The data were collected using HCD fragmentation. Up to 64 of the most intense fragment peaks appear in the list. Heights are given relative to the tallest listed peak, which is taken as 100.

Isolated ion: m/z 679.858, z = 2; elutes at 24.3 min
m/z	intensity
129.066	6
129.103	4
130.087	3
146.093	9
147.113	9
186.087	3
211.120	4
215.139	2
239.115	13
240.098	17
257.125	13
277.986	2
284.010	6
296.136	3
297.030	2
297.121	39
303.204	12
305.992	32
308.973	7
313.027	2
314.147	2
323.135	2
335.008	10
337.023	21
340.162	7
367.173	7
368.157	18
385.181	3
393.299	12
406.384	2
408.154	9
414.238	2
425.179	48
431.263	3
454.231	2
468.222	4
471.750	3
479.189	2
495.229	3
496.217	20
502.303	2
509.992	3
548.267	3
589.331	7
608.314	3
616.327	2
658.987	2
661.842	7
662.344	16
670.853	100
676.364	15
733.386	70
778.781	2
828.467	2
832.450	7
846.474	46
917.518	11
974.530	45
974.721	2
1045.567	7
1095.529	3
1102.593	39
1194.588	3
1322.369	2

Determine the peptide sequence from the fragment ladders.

A precursor at m/z 679.858 with charge 2+ means a neutral mass of 1357.701 Da.

The y ions, taken from the C-terminus, build up from water plus a proton (19.018):
y1 147.113: +128.095 = K
y? 303.204: +156.091 = maybe R, or G + V; order not shown
y? 431.263: +128.059 = Q
y? 502.303: +71.040 = A
y? 589.331: +87.028 = S
y? 676.364: +87.033 = S
y? 733.386: +57.022 = G
y? 846.474: +113.088 = L/I
y? 974.530: +128.056 = maybe Q, or A + G; order not shown
y? 1045.567: +71.037 = A
y? 1102.593: +57.026 = G
Between the last y ion and the whole peptide (MH+): 256.12 = a gap consistent with Q + Q

The b ladder begins at 1.007 (a proton) and is read from the N-terminus:
b2 257.125: +256.118 = a gap consistent with Q + Q
b3 314.147: +57.022 = G
b4 385.181: +71.034 = A

Together the steps give (256.118 Da)GA(128.056 Da)LGSSAQ(156.091 Da)K, with each open stretch written as its mass. Mass does not tell L from I, so L stands for either.

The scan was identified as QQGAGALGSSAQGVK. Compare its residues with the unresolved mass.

The gap of 256.118 is QQ, calculated 256.117.
The gap of 128.056 is GA, calculated 128.059.
The gap of 156.091 is GV, calculated 156.090.
The peptide's calculated mass is 1357.695 Da.

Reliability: very high
Matched peaks: prec-H2O(2+) = 670.853 | y(8) = 733.386 | b(5)-NH3 = 425.179 | y(9) = 846.474 | y(11) = 974.530 | y(13) = 1102.593 | b(3)-NH3 = 297.121 | b(6)-NH3 = 496.217 | b(4)-NH3 = 368.157 | b(2)-NH3 = 240.098 | y(7) = 676.364 | b(2) = 257.125 | b(2)-H2O = 239.115 | y(3) = 303.204 | y(1) = 147.113 | y(12) = 1045.567 | y(6) = 589.331 | b(4)-H2O = 367.173 | internal-GA = 129.066 | y(1)-H2O = 129.103 | b(6)-H2O = 495.229 | y(4) = 431.263 | b(14)-H2O = 1194.588 | b(13)-H2O = 1095.529 | b(7)-H2O = 608.314 | b(4) = 385.181 | internal-QG = 186.087 | b(3)-H2O = 296.136 | y(1)-NH3 = 130.087 | y(4)-NH3 = 414.238 | b(3) = 314.147 | y(9)-H2O = 828.467 | y(5) = 502.303